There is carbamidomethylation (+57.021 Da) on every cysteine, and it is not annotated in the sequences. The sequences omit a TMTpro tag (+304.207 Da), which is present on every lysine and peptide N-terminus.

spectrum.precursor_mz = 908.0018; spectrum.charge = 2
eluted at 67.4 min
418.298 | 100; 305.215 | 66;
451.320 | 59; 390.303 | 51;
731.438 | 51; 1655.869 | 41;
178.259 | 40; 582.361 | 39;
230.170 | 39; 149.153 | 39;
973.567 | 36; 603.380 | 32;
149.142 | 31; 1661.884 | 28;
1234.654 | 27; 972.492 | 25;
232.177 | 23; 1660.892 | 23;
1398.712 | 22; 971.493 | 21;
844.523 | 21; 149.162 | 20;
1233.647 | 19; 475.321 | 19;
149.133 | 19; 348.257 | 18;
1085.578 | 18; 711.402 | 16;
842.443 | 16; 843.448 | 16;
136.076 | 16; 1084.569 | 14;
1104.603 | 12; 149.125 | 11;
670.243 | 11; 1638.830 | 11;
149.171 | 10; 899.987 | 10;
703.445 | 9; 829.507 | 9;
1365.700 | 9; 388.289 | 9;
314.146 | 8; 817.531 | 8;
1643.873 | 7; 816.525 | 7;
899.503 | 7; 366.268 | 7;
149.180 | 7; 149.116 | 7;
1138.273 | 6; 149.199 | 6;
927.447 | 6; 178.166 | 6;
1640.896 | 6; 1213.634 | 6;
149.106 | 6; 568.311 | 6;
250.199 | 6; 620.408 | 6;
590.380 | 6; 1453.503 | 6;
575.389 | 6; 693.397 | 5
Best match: IGQQIEMEMK (99%)
PTMs: only the fixed ones; Formula: C66[13C]14H137N15[15N]4O23S2; Monoisotopic mass: 1813.9927 Da; Bond coverage: 9 of 9; Source protein: Titin (Ttn, A2ASS6); Measured neutral mass: 1813.989 Da
Explained peaks:
305.215  tag ion
314.146  int(GQQ)
390.303  a1
418.298  b1
451.320  y1
475.321  b2
575.389  a3
582.361  y2
603.380  b3
693.397  y3-H2O
703.445  a4
711.402  y3
731.438  b4
816.525  a5
842.443  y4
843.448  y4 iso1
844.523  b5
971.493  y5
972.492  y5 iso1
973.567  b6
1084.569  y6
1085.578  y6 iso1
1104.603  b7
1233.647  b8
1234.654  b8 iso1

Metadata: Origin (species): Mus musculus. Conditions of this sample: material: heart. Enzyme: trypsin. MS2 spectra: HCD, acquired on Orbitrap Fusion Lumos.